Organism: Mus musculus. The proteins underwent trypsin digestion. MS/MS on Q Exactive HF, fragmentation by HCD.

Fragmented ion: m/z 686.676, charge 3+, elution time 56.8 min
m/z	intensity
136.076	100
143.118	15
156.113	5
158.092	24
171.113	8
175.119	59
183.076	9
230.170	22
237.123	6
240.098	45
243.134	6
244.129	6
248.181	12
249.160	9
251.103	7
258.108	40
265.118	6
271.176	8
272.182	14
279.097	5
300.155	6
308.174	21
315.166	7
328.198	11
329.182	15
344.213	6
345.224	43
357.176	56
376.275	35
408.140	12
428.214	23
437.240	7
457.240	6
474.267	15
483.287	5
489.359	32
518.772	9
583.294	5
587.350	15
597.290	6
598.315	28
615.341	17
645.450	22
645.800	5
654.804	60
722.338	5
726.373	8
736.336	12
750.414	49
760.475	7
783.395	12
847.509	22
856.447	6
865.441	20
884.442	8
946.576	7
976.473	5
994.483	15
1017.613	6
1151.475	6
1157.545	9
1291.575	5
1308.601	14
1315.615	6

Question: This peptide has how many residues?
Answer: Its length is 15 residues.

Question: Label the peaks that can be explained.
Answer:
175.12: y(1) +R
345.22: y(3) +GL
474.27: y(4) +E
587.35: y(5) +L
750.41: y(6) +Y
865.44: y(7) +D
994.48: y(8) +E
1157.55: y(9) +Y
1315.62: y(11) +GT
722.34: y(12)^2+ +Q
344.21: b(1) +[TMT6plex]-N
615.34: b(3) +RD
308.17: b(3)^2+
597.29: b(8)^2+
1308.60: b(9) +D
654.80: b(9)^2+
736.34: b(10)^2+ +Y
158.09: y(1)-17
271.18: y(2)-17
328.20: y(3)-17
457.24: y(4)-17
976.47: y(8)-18
483.29: b(2)-17
598.32: b(3)-17
726.37: b(4)-17
783.40: b(5)-17
884.44: b(6)-17
1291.58: b(9)-17
645.80: b(9)-18^2+
143.12: internal-GL-28
171.11: internal-GL
237.12: internal-TY-28
243.13: internal-LE
251.10: internal-DY-28
265.12: internal-TY
279.10: internal-DY
300.16: internal-LEG
408.14: internal-YED
136.08: imm Y
230.17: whole tag

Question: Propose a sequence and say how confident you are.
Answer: {"[TMT6plex]-NRDQGTYEDYLEGLR": "firm"}

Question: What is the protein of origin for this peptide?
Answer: Myosin light chain 6B (Myl6b, Q8CI43), residues 136 to 150.

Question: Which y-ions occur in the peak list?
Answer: y1, y3, y4, y5, y6, y7, y8, y9, y11 and y12.

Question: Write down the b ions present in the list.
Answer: b1, b3, b8, b9 and b10.

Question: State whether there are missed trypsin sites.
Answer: Number missed: 1, directly after R2.